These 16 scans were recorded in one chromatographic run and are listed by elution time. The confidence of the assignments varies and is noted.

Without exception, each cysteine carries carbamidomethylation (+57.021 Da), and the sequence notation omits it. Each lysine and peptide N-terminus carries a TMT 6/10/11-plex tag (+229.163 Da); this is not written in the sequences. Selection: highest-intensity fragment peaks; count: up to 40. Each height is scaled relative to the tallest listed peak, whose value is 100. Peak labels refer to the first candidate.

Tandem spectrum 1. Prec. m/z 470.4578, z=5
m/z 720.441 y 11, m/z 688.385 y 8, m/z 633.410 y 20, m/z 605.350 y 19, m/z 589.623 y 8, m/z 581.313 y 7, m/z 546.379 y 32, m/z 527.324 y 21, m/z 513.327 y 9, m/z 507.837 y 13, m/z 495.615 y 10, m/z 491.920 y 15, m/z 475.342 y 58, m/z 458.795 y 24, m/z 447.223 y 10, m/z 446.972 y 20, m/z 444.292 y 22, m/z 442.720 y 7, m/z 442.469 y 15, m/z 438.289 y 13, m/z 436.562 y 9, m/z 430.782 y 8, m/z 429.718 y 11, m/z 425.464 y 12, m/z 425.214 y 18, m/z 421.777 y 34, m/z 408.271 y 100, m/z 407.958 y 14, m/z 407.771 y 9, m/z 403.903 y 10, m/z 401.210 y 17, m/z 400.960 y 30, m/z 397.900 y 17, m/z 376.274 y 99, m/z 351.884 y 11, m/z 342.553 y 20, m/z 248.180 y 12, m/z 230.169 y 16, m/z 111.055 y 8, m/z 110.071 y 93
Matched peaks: 376.27 (y1) | 475.34 (y2) | 546.38 (y3) | 633.41 (y4) | 720.44 (y5) | 408.27 (b3^2+) | 458.80 (b4^2+) | 527.32 (b5^2+) | 351.88 (b5^3+) | 436.56 (b7^3+) | 605.35 (b7-98^2+) | 110.07 (immonium H) | 230.17 (whole tag)
Best match: KLDTHSS(ph)PSHSSAVK
Certainty: medium
Close rivals: KLDTHS(ph)SPSHSSAVK, very low
Protein's organism: Danio rerio

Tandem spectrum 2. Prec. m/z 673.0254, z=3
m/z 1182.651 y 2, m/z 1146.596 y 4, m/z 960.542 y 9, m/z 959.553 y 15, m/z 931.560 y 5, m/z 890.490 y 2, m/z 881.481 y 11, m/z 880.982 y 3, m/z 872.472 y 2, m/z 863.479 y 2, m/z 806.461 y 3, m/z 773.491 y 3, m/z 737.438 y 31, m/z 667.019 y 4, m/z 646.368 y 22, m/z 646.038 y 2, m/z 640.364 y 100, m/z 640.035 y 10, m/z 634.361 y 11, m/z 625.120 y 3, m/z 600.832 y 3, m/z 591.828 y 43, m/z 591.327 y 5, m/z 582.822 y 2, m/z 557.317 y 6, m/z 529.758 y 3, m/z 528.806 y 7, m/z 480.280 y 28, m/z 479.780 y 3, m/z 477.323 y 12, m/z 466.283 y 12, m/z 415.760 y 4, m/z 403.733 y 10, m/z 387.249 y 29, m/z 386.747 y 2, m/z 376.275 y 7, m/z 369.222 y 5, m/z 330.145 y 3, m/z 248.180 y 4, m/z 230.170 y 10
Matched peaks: 376.28 (y1) | 477.32 (y2) | 737.44 (y4) | 369.22 (y4^2+) | 529.76 (y7^2+) | 773.49 (b3) | 387.25 (b3^2+) | 415.76 (b4^2+) | 959.55 (b5) | 480.28 (b5^2+) | 528.81 (b6^2+) | 557.32 (b7^2+) | 806.46 (y5-98) | 403.73 (y5-98^2+) | 863.48 (y6-98) | 1146.60 (y9-98) | 1182.65 (b8-98) | 591.83 (b8-98^2+) | 931.56 (a5) | 640.36 (p-98^3+) | 667.02 (p-18^3+) | 230.17 (whole tag)
Best match: KADGEPGS(ph)PYTK
Certainty: high
Monoisotopic mass: 2016.0538 Da
Precursor error: +0.3 ppm
Protein's organism: Danio rerio
Order not fixed by the main ion series: K1-D3, P9-Y10

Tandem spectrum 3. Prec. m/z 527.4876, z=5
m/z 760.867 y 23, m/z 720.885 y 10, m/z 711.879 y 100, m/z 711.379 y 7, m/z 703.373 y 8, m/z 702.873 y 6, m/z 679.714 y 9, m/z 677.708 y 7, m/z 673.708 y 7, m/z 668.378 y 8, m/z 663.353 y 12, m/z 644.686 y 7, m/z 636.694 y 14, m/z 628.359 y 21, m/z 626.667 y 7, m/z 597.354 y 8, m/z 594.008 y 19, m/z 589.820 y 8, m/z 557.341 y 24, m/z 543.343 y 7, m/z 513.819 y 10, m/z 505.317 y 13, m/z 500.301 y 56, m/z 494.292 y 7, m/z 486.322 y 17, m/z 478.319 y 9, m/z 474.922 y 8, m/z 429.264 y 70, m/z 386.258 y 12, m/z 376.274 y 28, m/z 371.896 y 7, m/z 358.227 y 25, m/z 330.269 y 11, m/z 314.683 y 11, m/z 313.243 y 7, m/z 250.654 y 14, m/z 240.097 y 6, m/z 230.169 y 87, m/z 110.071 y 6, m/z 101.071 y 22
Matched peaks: 376.27 (y1) | 505.32 (y2) | 760.87 (y10^2+) | 626.67 (y11^3+) | 358.23 (b1) | 429.26 (b2) | 500.30 (b3) | 628.36 (b4) | 557.34 (b6^2+) | 589.82 (y8-98^2+) | 663.35 (y9-98^2+) | 711.88 (y10-98^2+) | 597.35 (b7-17^2+) | 486.32 (int QK) | 101.07 (immonium Q) | 230.17 (whole tag)
Best match: QAAQQKPFYRGES(ph)VEK
Certainty: high
Monoisotopic mass: 2632.3983 Da
Precursor error: +1.3 ppm
Protein's organism: Danio rerio
Order not fixed by the main ion series: P7-V14

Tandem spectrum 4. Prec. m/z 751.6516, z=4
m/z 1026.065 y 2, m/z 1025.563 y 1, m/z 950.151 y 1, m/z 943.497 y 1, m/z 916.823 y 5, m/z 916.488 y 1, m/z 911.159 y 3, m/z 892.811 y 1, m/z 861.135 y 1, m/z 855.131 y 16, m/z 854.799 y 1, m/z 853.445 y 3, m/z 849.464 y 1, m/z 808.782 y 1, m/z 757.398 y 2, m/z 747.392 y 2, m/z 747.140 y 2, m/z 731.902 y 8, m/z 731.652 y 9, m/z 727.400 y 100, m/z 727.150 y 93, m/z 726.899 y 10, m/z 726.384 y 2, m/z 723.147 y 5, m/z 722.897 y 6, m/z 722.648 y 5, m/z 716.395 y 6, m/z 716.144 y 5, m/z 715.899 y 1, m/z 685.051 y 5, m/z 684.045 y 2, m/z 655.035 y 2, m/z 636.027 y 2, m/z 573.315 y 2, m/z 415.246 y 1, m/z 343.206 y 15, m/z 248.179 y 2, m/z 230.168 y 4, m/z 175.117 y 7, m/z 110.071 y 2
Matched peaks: 175.12 (y1) | 343.21 (y3) | 415.25 (b2) | 573.32 (b4) | 757.40 (b6) | 943.50 (b8) | 685.05 (b16^3+) | 853.45 (y9-98) | 726.38 (y14-98^2+) | 1025.56 (y18-98^2+) | 727.15 (p-98^4+) | 747.14 (p-18^4+) | 747.39 (p-17^4+) | 230.17 (whole tag) | 727.40 (p-98^4+ M+1) | 1026.07 (y18-98^2+ M+1)
Best match: GQTGPSVSGPKPFTPRPTATAS(ph)PAR
Certainty: medium
Close rivals: GQTGPSVSGPKPFT(ph)PRPTATASPAR, very low; GQTGPSVSGPKPFTPRPTAT(ph)ASPAR, very low
Protein's organism: Danio rerio

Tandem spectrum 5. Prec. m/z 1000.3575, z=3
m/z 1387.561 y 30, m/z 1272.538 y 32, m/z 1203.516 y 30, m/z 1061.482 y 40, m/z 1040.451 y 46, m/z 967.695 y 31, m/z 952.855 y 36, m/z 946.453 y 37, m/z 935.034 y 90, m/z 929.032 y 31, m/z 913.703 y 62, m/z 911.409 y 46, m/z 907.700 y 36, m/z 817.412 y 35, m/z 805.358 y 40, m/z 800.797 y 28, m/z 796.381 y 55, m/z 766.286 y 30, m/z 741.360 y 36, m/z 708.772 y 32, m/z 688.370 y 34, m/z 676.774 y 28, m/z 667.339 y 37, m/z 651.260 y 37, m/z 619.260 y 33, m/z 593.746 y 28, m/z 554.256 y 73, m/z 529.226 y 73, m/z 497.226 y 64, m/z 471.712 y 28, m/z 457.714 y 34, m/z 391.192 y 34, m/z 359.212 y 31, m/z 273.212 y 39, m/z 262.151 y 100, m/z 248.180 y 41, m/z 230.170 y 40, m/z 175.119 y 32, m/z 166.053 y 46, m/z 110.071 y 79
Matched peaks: 175.12 (y1) | 262.15 (y2) | 391.19 (y3) | 554.26 (y4) | 667.34 (y5) | 796.38 (y6) | 911.41 (y7) | 1040.45 (y8) | 1203.52 (y9) | 359.21 (b1) | 1272.54 (y10-98) | 1387.56 (y11-98) | 805.36 (b5-98) | 471.71 (b6-98^2+) | 529.23 (b7-98^2+) | 593.75 (b8-98^2+) | 651.26 (b9-98^2+) | 708.77 (b10-98^2+) | 766.29 (b11-98^2+) | 967.70 (p-98^3+) | 110.07 (immonium H) | 230.17 (whole tag)
Best match: ETM(ox)S(ph)EHDEDDDS(ph)YEDEIYESR
Certainty: low
Close rivals: ET(ph)M(ox)SEHDEDDDS(ph)YEDEIYESR, low
Protein's organism: Danio rerio

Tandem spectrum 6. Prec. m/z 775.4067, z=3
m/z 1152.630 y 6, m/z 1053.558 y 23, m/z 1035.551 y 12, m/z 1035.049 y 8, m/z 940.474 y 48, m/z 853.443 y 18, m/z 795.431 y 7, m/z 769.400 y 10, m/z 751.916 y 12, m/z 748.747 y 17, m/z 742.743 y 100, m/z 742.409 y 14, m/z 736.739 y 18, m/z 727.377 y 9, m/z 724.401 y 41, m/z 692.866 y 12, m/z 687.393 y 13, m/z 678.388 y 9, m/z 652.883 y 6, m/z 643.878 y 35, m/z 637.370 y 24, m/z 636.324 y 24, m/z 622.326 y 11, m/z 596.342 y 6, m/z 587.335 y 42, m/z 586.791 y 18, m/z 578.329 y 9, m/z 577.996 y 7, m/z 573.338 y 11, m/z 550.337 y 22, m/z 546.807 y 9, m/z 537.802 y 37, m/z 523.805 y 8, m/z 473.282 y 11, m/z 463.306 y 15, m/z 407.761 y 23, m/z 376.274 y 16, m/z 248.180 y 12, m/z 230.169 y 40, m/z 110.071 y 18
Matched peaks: 376.27 (y1) | 463.31 (y2) | 550.34 (y3) | 637.37 (y4) | 724.40 (y5) | 853.44 (y6) | 940.47 (y7) | 1053.56 (y8) | 1152.63 (y9) | 586.79 (b6^2+) | 636.32 (b7^2+) | 692.87 (b8^2+) | 1035.55 (y8-18) | 407.76 (b4-98^2+) | 473.28 (b5-98^2+) | 537.80 (b6-98^2+) | 587.34 (b7-98^2+) | 643.88 (b8-98^2+) | 687.39 (b9-98^2+) | 727.38 (b9-18^2+) | 751.92 (b10-98^2+) | 795.43 (b11-98^2+) | 742.74 (p-98^3+) | 769.40 (p-18^3+) | 230.17 (whole tag)
Best match: KTGS(ph)MEVLSESSSSK
Certainty: fairly high
Close rivals: KT(ph)GSMEVLSESSSSK, very low
Monoisotopic mass: 2323.1951 Da
Precursor error: +1.4 ppm
Protein's organism: Danio rerio
Order not fixed by the main ion series: K1-E6

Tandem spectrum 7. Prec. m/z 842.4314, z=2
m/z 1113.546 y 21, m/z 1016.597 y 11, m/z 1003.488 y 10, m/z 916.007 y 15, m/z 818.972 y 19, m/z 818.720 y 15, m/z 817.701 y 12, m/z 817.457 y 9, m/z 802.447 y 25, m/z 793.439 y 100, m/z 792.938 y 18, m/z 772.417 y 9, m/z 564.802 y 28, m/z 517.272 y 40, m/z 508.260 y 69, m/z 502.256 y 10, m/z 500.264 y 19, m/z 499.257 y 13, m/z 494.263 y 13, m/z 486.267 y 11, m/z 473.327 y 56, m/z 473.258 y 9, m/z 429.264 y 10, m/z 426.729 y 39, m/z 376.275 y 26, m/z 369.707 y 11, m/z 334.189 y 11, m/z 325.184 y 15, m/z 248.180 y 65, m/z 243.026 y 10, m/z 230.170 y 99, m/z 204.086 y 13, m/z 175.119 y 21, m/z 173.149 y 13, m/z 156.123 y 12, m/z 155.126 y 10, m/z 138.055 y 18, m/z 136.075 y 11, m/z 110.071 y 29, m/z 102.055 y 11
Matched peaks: 376.28 (y1) | 473.33 (y2) | 473.26 (b3) | 772.42 (b5) | 1113.55 (b9-98) | 793.44 (p-98^2+) | 102.06 (immonium E) | 230.17 (whole tag)
Best match: GGEWLQSGS(ph)PK
Certainty: medium
Close rivals: GGEWLQS(ph)GSPK, very low

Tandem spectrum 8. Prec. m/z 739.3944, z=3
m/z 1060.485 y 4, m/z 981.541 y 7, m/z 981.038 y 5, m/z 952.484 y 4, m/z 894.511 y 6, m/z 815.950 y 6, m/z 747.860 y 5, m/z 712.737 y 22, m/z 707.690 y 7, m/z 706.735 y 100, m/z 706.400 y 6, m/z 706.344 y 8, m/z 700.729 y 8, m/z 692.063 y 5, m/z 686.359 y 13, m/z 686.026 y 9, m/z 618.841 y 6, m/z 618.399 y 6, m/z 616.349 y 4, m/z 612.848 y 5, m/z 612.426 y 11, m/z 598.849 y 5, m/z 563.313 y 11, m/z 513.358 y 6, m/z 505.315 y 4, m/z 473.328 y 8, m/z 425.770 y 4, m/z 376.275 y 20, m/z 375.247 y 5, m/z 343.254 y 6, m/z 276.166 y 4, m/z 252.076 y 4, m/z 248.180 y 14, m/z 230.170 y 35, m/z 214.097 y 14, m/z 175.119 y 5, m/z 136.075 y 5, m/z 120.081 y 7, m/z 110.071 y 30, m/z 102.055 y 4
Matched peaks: 376.28 (y1) | 505.32 (y2) | 618.40 (y3) | 894.51 (y5) | 343.25 (b1) | 563.31 (b9-98^2+) | 612.85 (b10-98^2+) | 706.74 (p-98^3+) | 102.06 (immonium E) | 120.08 (immonium F) | 230.17 (whole tag)
Best match: IQST(ph)PSRGSVFELEK
Certainty: very low
Close rivals: IQS(ph)TPSRGSVFELEK, very low; IQSTPSRGS(ph)VFELEK, very low; IQSTPS(ph)RGSVFELEK, very low
Protein's organism: Danio rerio

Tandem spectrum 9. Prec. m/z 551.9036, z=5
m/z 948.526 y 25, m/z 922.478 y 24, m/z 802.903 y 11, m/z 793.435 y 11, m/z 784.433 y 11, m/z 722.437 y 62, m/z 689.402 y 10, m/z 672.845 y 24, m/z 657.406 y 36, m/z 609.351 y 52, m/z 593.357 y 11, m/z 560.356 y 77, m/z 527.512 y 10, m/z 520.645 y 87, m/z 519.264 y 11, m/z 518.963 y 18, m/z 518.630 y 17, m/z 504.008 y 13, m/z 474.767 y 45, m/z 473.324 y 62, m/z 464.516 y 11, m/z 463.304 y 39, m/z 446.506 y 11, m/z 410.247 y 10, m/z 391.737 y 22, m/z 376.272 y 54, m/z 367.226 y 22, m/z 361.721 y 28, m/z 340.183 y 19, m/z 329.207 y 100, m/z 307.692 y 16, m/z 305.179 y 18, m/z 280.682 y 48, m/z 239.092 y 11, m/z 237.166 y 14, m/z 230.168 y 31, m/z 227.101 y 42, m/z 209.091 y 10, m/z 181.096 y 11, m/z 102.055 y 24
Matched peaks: 376.27 (y1) | 463.30 (y2) | 560.36 (y3) | 280.68 (y3^2+) | 657.41 (y4) | 329.21 (y4^2+) | 367.23 (b1) | 609.35 (b3) | 305.18 (b3^2+) | 722.44 (b4) | 361.72 (b4^2+) | 410.25 (b5^2+) | 948.53 (b6) | 474.77 (b6^2+) | 209.09 (int PE-18) | 227.10 (int PE) | 340.18 (int ELP) | 784.43 (int PKEAE) | 102.06 (immonium E) | 230.17 (whole tag)
Best match: HLELPEISS(ph)PKEAEPPSK
Certainty: medium
Close rivals: HLELPEIS(ph)SPKEAEPPSK, very low
Protein's organism: Danio rerio

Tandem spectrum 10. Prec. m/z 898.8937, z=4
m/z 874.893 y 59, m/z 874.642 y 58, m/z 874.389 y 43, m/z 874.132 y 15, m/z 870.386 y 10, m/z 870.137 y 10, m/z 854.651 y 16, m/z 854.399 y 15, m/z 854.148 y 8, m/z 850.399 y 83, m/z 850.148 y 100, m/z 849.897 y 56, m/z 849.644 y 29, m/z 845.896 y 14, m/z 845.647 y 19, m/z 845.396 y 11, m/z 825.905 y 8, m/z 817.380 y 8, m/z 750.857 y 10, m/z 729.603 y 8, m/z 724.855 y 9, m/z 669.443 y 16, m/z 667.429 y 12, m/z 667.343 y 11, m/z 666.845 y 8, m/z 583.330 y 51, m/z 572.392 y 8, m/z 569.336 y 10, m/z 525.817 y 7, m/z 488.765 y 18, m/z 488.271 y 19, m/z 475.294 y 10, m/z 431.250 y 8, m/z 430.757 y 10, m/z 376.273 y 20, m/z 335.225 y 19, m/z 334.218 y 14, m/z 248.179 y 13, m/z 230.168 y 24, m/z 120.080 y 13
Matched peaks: 376.27 (y1) | 430.76 (y5^2+) | 488.27 (y6^2+) | 666.85 (y9^2+) | 475.29 (b4^2+) | 525.82 (b5^2+) | 583.33 (b6^2+) | 817.38 (b9^2+) | 874.89 (b10^2+) | 750.86 (b8-18^2+) | 825.91 (b10-98^2+) | 874.39 (p-98^4+) | 120.08 (immonium F) | 230.17 (whole tag) | 667.34 (y9^2+ M+1) | 874.64 (p-98^4+ M+1)
Best match: KNTFTDWS(ph)DDDS(ph)DDELDDRDVNK
Certainty: fairly high
Monoisotopic mass: 3591.5536 Da
Precursor error: -2.2 ppm
Protein's organism: Danio rerio
Order not fixed by the main ion series: K1-F4, W7-D9, D11-D14, E15-D17, R19-N22

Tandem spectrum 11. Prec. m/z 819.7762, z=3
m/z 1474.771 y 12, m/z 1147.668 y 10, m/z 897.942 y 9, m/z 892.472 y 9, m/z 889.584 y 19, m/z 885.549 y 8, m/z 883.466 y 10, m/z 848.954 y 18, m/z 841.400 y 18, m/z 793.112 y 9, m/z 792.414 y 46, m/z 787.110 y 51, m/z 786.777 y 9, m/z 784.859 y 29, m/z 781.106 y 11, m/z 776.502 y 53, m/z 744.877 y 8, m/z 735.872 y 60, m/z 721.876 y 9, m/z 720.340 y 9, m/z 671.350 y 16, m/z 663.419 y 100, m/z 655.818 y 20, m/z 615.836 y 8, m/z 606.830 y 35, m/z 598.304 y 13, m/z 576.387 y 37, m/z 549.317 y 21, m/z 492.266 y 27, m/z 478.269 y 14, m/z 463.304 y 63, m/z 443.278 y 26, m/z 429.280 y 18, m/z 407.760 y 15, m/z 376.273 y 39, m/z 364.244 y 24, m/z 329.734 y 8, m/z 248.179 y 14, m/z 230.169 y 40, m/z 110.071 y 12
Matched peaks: 376.27 (y1) | 463.30 (y2) | 576.39 (y3) | 663.42 (y4) | 776.50 (y5) | 889.58 (y6) | 1147.67 (y8) | 1474.77 (y11) | 329.73 (b2^2+) | 492.27 (b5^2+) | 598.30 (b7^2+) | 655.82 (b8^2+) | 720.34 (b9^2+) | 784.86 (b10^2+) | 841.40 (b11^2+) | 897.94 (b12^2+) | 364.24 (b3-98^2+) | 407.76 (b4-98^2+) | 885.55 (b5-98) | 443.28 (b5-98^2+) | 549.32 (b7-98^2+) | 606.83 (b8-98^2+) | 671.35 (b9-98^2+) | 735.87 (b10-98^2+) | 792.41 (b11-98^2+) | 848.95 (b12-98^2+) | 892.47 (b13-98^2+) | 787.11 (p-98^3+) | 230.17 (whole tag)
Best match: KAS(ph)SAPDDEELLSLSK
Certainty: fairly high
Close rivals: KASS(ph)APDDEELLSLSK, very low
Monoisotopic mass: 2456.3020 Da
Precursor error: +1.9 ppm
Protein's organism: Danio rerio
Order not fixed by the main ion series: K1-A2, S3-A5, P6-D7

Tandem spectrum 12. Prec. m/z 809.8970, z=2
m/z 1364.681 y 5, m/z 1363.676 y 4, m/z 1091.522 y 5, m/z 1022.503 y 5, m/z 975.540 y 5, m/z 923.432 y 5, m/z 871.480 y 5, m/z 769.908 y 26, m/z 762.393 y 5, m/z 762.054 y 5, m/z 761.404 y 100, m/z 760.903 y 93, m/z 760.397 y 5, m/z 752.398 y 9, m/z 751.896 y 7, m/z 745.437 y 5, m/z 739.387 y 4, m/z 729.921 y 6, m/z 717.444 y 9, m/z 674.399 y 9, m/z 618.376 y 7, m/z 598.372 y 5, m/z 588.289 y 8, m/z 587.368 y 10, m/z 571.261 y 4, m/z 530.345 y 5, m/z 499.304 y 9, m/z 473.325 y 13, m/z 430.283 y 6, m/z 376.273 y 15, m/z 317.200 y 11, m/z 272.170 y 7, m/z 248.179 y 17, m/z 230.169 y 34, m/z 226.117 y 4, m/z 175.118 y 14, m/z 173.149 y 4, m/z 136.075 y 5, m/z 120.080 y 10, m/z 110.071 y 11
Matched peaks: 175.12 (y1) | 588.29 (y5) | 923.43 (y8) | 1022.50 (y9) | 317.20 (b1) | 430.28 (b2) | 571.26 (y5-17) | 1091.52 (y10-98) | 499.30 (b3-98) | 598.37 (b4-98) | 745.44 (b5-98) | 760.90 (p-98^2+) | 120.08 (immonium F) | 230.17 (whole tag) | 761.40 (p-98^2+ M+1)
Best match: SLS(ph)VFSTPGCVR
Certainty: high
Monoisotopic mass: 1617.7789 Da
Precursor error: +0.3 ppm
Protein's organism: Danio rerio
Order not fixed by the main ion series: F5-T7, P8-V11

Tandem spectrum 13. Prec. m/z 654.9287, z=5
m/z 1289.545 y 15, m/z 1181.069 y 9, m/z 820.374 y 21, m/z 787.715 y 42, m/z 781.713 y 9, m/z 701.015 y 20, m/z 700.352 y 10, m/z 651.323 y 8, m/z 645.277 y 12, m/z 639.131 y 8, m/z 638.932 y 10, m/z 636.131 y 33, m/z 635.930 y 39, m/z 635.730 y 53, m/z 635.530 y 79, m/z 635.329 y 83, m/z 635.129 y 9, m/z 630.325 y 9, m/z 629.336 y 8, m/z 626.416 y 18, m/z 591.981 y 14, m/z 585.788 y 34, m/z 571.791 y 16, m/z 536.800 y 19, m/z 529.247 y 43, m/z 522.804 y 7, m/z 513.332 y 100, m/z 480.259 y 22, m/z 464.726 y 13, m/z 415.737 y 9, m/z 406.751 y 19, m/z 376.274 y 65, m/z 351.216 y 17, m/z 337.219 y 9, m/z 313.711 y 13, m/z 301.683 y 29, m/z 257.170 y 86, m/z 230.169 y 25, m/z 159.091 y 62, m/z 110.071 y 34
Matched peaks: 376.27 (y1) | 513.33 (y2) | 257.17 (y2^2+) | 626.42 (y3) | 313.71 (y3^2+) | 406.75 (y4^2+) | 591.98 (y10^3+) | 630.33 (y11^3+) | 701.02 (y13^3+) | 464.73 (b5^2+) | 529.25 (b6^2+) | 585.79 (b7^2+) | 820.37 (b16^3+) | 301.68 (b3-98^2+) | 351.22 (b4-98^2+) | 415.74 (b5-98^2+) | 480.26 (b6-98^2+) | 536.80 (b7-98^2+) | 700.35 (b10-98^2+) | 1181.07 (b16-98^2+) | 635.33 (p-98^5+) | 651.32 (p-18^5+) | 110.07 (immonium H) | 159.09 (immonium W) | 230.17 (whole tag) | 635.53 (p-98^5+ M+1) | 635.73 (p-98^5+ M+2) | 635.93 (p-98^5+ M+3)
Best match: RFS(ph)VEEIPDDEKECADWLHK
Certainty: high
Monoisotopic mass: 3269.6037 Da
Precursor error: +1.1 ppm
Protein's organism: Danio rerio
Order not fixed by the main ion series: R1-E5, P8-D9, E11-D16

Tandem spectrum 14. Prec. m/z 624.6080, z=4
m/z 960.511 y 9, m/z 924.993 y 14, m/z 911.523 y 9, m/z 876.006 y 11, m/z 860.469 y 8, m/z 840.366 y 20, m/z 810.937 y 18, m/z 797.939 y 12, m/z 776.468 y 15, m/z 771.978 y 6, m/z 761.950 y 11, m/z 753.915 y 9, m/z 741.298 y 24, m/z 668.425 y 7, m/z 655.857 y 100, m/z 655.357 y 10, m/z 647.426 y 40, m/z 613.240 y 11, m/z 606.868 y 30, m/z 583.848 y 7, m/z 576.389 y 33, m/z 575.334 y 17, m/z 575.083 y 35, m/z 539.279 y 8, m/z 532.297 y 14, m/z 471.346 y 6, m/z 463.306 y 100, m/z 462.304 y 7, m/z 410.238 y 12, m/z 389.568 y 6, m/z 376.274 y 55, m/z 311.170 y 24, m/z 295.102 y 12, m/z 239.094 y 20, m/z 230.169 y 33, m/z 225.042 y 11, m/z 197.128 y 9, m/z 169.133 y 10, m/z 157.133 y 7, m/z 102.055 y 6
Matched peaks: 376.27 (y1) | 463.31 (y2) | 576.39 (y3) | 647.43 (y4) | 776.47 (y5) | 771.98 (y10^2+) | 613.24 (b3) | 741.30 (b4) | 840.37 (b5) | 655.86 (b7^2+) | 753.92 (b9^2+) | 810.94 (b10^2+) | 860.47 (b11^2+) | 924.99 (b12^2+) | 960.51 (b13^2+) | 606.87 (b7-98^2+) | 761.95 (b10-98^2+) | 876.01 (b12-98^2+) | 911.52 (b13-98^2+) | 169.13 (int PV-28) | 197.13 (int PV) | 311.17 (int PVN) | 410.24 (int PVNV) | 471.35 (int IK) | 539.28 (int PVNVE) | 668.43 (int KPVN) | 102.06 (immonium E) | 230.17 (whole tag)
Best match: S(ph)TDQVIKPVNVEALSK
Certainty: medium
Close rivals: ST(ph)DQVIKPVNVEALSK, very low
Protein's organism: Danio rerio

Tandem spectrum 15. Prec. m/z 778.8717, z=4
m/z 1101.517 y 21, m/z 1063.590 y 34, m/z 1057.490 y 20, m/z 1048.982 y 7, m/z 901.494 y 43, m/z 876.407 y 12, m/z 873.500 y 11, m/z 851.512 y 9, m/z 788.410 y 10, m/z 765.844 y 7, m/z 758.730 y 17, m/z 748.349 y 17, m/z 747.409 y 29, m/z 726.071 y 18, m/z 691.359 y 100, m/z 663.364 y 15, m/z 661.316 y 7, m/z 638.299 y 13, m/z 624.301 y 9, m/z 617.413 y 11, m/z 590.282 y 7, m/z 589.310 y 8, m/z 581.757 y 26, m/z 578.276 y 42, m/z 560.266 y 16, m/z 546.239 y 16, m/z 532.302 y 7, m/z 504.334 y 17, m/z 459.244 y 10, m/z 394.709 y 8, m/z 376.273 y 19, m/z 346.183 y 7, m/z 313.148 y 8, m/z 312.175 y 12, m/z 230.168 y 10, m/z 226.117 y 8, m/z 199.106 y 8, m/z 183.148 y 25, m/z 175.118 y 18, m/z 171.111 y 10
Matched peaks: 175.12 (y1) | 312.18 (y2) | 459.24 (y3) | 590.28 (y4) | 661.32 (y5) | 748.35 (y6) | 876.41 (y7) | 1101.52 (y9) | 578.28 (b3) | 691.36 (b4) | 788.41 (b5) | 901.49 (b6) | 765.84 (y13-98^2+) | 1057.49 (y19-98^2+) | 560.27 (b3-18) | 663.36 (a4) | 873.50 (a6) | 171.11 (int GL) | 199.11 (int PT) | 226.12 (int PQ) | 313.15 (int PTN) | 230.17 (whole tag)
Best match: TCSLPIPTNTGLSIS(ph)CPQQSAMFHR
Certainty: low
Close rivals: TCSLPIPTNTGLS(ph)ISCPQQSAMFHR, low
Protein's organism: Danio rerio

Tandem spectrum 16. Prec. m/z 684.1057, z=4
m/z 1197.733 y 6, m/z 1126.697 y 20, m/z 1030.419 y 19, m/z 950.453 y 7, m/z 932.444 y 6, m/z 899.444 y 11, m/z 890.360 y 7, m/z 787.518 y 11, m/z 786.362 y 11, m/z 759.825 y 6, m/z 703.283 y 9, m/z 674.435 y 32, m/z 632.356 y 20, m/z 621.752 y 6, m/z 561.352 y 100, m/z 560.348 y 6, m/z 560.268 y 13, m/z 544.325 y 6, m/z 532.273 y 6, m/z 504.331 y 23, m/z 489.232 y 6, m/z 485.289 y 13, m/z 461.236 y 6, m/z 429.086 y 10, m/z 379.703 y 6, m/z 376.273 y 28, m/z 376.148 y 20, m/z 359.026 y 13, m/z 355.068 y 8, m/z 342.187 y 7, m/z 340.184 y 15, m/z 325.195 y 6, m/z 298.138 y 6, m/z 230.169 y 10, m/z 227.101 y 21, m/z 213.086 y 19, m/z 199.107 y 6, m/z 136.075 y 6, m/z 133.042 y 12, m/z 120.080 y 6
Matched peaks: 376.27 (y1) | 504.33 (y2) | 561.35 (y3) | 674.44 (y4) | 787.52 (y5) | 1126.70 (y8) | 1197.73 (y9) | 890.36 (b5) | 544.33 (y3-17) | 485.29 (b3-98) | 632.36 (b4-98) | 950.45 (b7-98) | 1030.42 (b7-18) | 199.11 (int TP) | 213.09 (int PD) | 227.10 (int PE) | 298.14 (int APE) | 340.18 (int PEI) | 376.15 (int PDY) | 489.23 (int PDYI) | 560.27 (int PDYIA) | 120.08 (immonium F) | 133.04 (immonium C(cam)) | 136.08 (immonium Y) | 230.17 (whole tag)
Best match: ATT(ph)FCGTPDYIAPEILLGQK
Certainty: low
Close rivals: AT(ph)TFCGTPDYIAPEILLGQK, low
Protein's organism: Danio rerio

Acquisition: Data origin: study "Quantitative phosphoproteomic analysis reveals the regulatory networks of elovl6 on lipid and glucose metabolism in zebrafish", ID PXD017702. The sample under study is from Danio rerio. Liver lysis in 8 M urea, trypsin digestion, TMT labelling and pooling, high-pH reverse-phase fractionation into 6 fractions, IMAC phosphopeptide enrichment; nanoLC (EASY-nLC 1000) Q Exactive Plus DDA, HCD. Experimental condition: material: liver; extract: IMAC phosphopeptide enrichment; tmt mix: wild type and elovl6 knockout livers. Peptides were generated by digestion with trypsin. How were the spectra acquired? On Q Exactive Plus, using HCD.